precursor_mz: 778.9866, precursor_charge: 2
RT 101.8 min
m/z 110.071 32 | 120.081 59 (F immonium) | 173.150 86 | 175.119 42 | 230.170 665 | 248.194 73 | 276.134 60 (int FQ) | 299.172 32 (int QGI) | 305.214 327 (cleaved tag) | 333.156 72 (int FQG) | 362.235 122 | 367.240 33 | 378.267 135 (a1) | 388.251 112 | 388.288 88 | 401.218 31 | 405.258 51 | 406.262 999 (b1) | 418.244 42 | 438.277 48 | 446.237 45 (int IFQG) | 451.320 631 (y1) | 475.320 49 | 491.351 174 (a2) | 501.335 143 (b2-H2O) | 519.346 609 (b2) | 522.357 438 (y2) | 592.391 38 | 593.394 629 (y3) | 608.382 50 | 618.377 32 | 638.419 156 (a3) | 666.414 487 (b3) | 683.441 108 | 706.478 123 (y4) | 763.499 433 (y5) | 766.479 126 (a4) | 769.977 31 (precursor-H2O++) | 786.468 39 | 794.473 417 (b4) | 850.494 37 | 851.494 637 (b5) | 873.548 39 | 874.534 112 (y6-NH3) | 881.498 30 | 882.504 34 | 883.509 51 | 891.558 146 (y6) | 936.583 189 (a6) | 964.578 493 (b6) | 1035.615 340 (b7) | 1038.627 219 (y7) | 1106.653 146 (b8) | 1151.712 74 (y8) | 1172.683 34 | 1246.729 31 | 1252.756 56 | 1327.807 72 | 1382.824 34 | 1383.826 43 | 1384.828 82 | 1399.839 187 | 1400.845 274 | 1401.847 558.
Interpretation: (tmtpro)-TIFQGIAAK(tmtpro) [99%]
Chemical formula: C60[13C]14H123N13[15N]4O18
Calculated mass: 1555.9583 Da
Share of listed intensity explained: 72%
Backbone bonds with an ion: 8 of 8
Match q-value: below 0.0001
Source protein: 6-phosphogluconate dehydrogenase, decarboxylating (PGD, P52209)
Residues: 155-163
Organism: Homo sapiens
Stretches of unproven order: none

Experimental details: The sample comes from Homo sapiens. The protease used was trypsin. Note that the data were acquired on Orbitrap Exploris 480 with HCD fragmentation.